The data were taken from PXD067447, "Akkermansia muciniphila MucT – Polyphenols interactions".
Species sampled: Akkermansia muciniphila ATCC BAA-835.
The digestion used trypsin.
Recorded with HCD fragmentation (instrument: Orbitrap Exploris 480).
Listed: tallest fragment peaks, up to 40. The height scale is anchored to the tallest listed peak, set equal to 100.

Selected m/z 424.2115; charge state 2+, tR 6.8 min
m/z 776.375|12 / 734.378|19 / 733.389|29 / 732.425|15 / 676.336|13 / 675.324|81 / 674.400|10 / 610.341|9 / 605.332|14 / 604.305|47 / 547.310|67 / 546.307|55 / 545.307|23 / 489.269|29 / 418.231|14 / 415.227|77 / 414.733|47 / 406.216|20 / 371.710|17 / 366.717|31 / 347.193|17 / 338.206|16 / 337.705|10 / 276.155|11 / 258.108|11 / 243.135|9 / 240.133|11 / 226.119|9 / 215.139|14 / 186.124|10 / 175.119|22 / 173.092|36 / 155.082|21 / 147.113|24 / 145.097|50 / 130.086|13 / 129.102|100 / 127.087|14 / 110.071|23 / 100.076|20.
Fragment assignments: y1 +K at 147.11, y2 +E at 276.16, y3 +A at 347.19, y4 +A at 418.23, y5 +A at 489.27, y6 +D at 604.31, y7 +A at 675.32, y8 +T at 776.38, b2 +AT at 173.09, y1-H2O at 129.10, y1-NH3 at 130.09, b2-H2O at 155.08, b3-H2O at 226.12, a2 at 145.10, int ADA at 258.11
Ranked matches:
1. ATADAAAEK (prob. 99%)
Modifications: none; Formula: C34H58N10O15; Error: +0.2 ppm; Intensity explained: 44%; Bonds covered: 8 of 8; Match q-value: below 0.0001; Neutral mass: 846.408 Da; Order not fixed by the main ion series: none